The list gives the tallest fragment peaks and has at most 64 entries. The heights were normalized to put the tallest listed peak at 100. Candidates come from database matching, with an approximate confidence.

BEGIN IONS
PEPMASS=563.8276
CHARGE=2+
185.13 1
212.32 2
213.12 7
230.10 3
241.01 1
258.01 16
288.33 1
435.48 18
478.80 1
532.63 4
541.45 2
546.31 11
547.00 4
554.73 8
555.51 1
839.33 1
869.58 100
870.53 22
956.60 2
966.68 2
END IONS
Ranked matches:
  [Carbamidomethyl]-LSPEELLLR 35%
Fragment matches: 230.10 a2 | 258.01 b2 or y4^2 | 288.33 y2 | 435.48 y7^2 | 554.73 p-H2O^2 | 869.58 y7 | 870.53 y7 13C

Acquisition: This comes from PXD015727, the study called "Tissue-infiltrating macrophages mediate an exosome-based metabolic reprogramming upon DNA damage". The sample is from Mus musculus. Recorded for this sample: run type: fraction series; material: bone marrow-derived macrophage conditioned medium; medium: serum-free medium; time: 24 hours culture; extract: SDS-PAGE gel slices, in-gel trypsin digest. The peptides result from digestion with trypsin. Analysis was carried out on LTQ Orbitrap. Fragment m/z values are accurate only to about 0.5.